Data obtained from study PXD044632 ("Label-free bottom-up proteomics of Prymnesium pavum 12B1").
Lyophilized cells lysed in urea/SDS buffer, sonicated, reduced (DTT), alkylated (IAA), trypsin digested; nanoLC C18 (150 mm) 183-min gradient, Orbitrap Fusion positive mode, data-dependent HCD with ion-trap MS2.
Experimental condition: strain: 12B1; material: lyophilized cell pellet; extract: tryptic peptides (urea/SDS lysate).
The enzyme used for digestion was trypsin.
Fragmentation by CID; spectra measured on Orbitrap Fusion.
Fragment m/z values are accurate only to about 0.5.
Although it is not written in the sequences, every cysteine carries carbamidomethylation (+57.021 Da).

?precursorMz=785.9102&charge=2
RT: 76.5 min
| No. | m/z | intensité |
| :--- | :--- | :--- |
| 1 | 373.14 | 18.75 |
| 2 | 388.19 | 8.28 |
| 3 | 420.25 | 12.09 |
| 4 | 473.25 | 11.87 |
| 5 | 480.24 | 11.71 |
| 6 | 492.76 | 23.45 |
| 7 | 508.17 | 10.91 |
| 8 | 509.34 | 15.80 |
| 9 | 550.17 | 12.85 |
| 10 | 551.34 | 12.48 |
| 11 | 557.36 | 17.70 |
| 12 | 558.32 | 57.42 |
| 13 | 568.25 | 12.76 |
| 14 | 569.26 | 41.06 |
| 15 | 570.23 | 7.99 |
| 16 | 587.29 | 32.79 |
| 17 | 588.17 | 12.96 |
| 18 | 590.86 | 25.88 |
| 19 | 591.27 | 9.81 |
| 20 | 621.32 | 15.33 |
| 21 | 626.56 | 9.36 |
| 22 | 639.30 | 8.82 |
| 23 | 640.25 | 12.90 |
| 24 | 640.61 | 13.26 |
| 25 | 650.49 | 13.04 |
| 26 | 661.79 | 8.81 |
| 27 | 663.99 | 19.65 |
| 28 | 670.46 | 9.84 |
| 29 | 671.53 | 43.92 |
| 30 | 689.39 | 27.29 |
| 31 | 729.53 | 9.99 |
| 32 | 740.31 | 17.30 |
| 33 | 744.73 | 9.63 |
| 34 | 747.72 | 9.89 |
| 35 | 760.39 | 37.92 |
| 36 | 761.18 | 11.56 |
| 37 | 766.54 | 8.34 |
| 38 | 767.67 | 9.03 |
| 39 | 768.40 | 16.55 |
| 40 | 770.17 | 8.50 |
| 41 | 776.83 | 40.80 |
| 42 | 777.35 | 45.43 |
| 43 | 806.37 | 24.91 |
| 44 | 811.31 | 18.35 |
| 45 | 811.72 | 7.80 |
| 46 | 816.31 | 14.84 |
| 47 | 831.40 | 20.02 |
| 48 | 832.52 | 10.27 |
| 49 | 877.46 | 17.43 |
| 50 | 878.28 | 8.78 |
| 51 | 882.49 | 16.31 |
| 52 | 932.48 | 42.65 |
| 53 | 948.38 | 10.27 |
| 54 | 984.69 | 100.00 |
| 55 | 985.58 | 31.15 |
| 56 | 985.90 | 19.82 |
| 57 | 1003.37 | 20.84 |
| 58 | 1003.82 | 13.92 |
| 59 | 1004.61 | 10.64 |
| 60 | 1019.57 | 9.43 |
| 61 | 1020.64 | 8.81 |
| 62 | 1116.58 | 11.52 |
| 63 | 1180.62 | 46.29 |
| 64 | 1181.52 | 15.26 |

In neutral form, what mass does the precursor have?
1569.806 Da, which is the difference m/z − 1.00728 multiplied by 2.

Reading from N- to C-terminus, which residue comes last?
Arginine (R)

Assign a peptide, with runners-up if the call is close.
EDPIIATAATDGQIR
Chance of being right: 0.90

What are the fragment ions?
prec-H2O^2 at 777.35 | y9 at 932.48 | y7 at 760.39 | y6 at 689.39 | y10 at 1003.37 | y8 at 831.40 | y13^2 at 663.99 | b8 at 811.31 | b7 at 740.31 | b9 at 882.49 | b6-H2O at 621.32 | b5-H2O at 550.17 | b5 at 568.25 | y4 at 473.25 | y11 at 1116.58 | y8 M+1 at 832.52 | b6 at 639.30

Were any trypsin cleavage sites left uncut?
Count: 0.

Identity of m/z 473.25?
The ion y4 gives the peak at m/z 473.25; it corresponds to the last 4 residues (GQIR), charge 1+.

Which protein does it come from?
Uncharacterized protein (AB1Y20_010063, A0AB34K7U1), residues 179 to 193.

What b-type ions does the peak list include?
b5, b6, b7, b8 and b9.